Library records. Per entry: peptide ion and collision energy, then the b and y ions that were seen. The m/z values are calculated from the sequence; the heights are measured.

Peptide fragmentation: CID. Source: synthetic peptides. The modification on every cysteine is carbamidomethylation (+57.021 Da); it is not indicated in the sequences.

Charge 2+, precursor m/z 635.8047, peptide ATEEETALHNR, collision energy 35
289.162	38	y2
302.135	3	b3
356.198	1	y6++
420.720	2	y7++
426.221	100	y3
431.177	11	b4
485.241	24	y8++
539.305	85	y4
548.749	5	b10++
549.762	81	y9++
560.220	14	b5
600.286	35	y10++
610.342	79	y5
661.268	5	b6
711.390	89	y6
732.305	10	b7
840.432	61	y7
845.389	13	b8
969.475	37	y8
982.448	38	b9
1096.491	22	b10
1098.517	20	y9

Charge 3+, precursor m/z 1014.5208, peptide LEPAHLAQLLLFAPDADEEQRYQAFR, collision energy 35
484.757	3	y7++
548.283	3	b5
549.278	3	y8++
613.799	18	y9++
661.367	12	b6
706.831	18	y11++
732.404	6	b7
812.871	24	y13++
848.390	36	y14++
860.462	3	b8
921.924	42	y15++
973.547	6	b9
978.466	36	y16++
1035.008	42	y17++
1086.631	6	b10
1091.550	27	y18++
1155.579	33	y19++
1191.098	100	y20++
1199.715	9	b11
1247.640	58	y21++
1316.169	21	y22++
1346.783	6	b12
1351.688	6	y23++
1400.214	36	y24++
1417.820	3	b13

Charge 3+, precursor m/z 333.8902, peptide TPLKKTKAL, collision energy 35
132.102	2	y1
199.108	3	b2
280.692	3	y5++
284.694	6	b5++
312.192	3	b3
344.739	3	y6++
399.266	4	b7++
401.281	27	y7++
432.282	5	y4
434.784	15	b8++
440.287	7	b4
449.808	100	y8++
560.377	2	y5
568.382	1	b5

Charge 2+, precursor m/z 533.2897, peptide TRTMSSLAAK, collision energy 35
218.150	20	y2
258.156	7	b2
289.187	12	y3
359.204	3	b3
389.200	7	b7++
402.271	7	y4
404.715	1	y8++
424.718	11	b8++
460.237	4	b9++
482.766	5	y9++
489.303	8	y5
490.244	6	b4
576.335	6	y6
577.276	5	b5
664.308	9	b6
707.376	4	y7
777.392	38	b7
808.423	20	y8
848.429	89	b8
919.467	100	b9

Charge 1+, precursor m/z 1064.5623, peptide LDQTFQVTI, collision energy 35
357.177	2	b3
458.225	5	b4
460.277	5	y4
605.293	7	b5
607.345	3	y5
708.393	2	y6
733.352	18	b6
832.420	100	b7
836.451	3	y7
933.468	44	b8

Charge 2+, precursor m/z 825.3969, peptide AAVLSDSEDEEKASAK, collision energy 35
242.150	6	b3
305.182	9	y3
355.234	7	b4
376.219	17	y4
442.266	6	b5
503.738	1	y9++
504.314	18	y5
547.254	7	y10++
557.293	7	b6
604.768	5	y11++
633.357	15	y6
644.325	4	b7
648.284	35	y12++
673.310	2	b13++
704.826	96	y13++
752.344	2	b15++
754.360	66	y14++
762.399	30	y7
773.368	5	b8
789.878	10	y15++
877.426	32	y8
888.395	10	b9
1006.469	23	y9
1017.437	8	b10
1093.501	67	y10
1146.480	11	b11
1208.528	54	y11
1274.575	4	b12
1295.560	100	y12
1345.612	18	b13
1408.644	23	y13
1432.644	9	b14
1503.681	10	b15
1507.712	2	y14

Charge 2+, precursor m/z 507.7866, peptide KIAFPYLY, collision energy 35
182.081	40	y1
242.186	1	b2
295.165	14	y2
313.223	11	b3
360.708	3	b6++
417.250	29	b7++
458.229	2	y3
460.292	50	b4
555.281	52	y4
557.345	3	b5
702.350	17	y5
720.408	28	b6
773.387	3	y6
833.492	100	b7

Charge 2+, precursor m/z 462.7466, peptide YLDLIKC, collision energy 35
179.048	7	y1
277.155	33	b2
307.143	8	y2
373.726	2	b6++
392.182	15	b3
420.228	18	y3
505.266	7	b4
533.312	11	y4
618.350	12	b5
648.339	100	y5
746.445	5	b6
761.423	3	y6

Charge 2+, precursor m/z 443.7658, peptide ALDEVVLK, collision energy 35
147.113	2	y1
185.128	25	b2
260.197	5	y2
300.155	4	b3
351.705	1	y6++
359.265	4	y3
408.247	7	y7++
429.198	4	b4
458.334	3	y4
528.266	2	b5
587.376	7	y5
627.335	4	b6
702.403	100	y6
740.419	7	b7
815.487	2	y7

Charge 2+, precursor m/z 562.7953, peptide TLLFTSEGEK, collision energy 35
215.139	28	b2
328.223	19	b3
333.177	3	y3
455.729	11	y8++
462.219	4	y4
475.292	10	b4
512.271	2	y9++
549.251	10	y5
576.339	3	b5
650.299	29	y6
663.371	1	b6
792.414	1	b7
797.368	62	y7
910.452	100	y8
978.478	3	b9

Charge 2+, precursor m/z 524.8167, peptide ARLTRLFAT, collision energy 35
191.103	8	y2
228.146	12	b2
299.693	25	b5++
338.171	4	y3
341.230	6	b3
356.235	8	b6++
411.248	8	y7++
429.769	21	b7++
442.277	17	b4
451.255	58	y4
465.288	100	b8++
489.298	13	y8++
598.378	6	b5
607.356	6	y5
708.404	15	y6
821.488	60	y7
858.531	2	b7
929.568	10	b8

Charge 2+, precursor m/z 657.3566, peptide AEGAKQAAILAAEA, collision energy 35
201.087	6	b2
219.098	3	y2
290.135	5	y3
329.146	1	b4
361.172	6	y4
420.732	2	b9++
457.241	2	b5
474.256	20	y5
477.274	13	b10++
493.287	2	y10++
512.793	44	b11++
528.806	2	y11++
548.311	60	b12++
557.317	10	y12++
585.299	4	b6
587.340	5	y6
612.833	100	b13++
621.838	4	y13++
727.373	10	b8
729.414	2	y8
840.457	39	b9
953.541	25	b10
1024.579	20	b11
1095.616	16	b12

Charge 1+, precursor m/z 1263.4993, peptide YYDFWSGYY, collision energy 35
442.161	3	b3
589.229	3	b4
675.277	8	y5
775.309	22	b5
822.346	3	y6
862.341	11	b6
919.362	21	b7
937.373	2	y7
1082.425	100	b8
1100.436	2	y8

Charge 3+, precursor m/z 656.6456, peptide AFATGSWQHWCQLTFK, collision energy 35
219.113	7	b2
290.150	4	b3
391.198	4	b4
448.219	1	b5
560.274	3	y8++
636.372	4	y5
717.343	3	y10++
760.859	8	y11++
789.370	29	y12++
839.893	41	y13++
875.412	100	y14++
948.946	1	y15++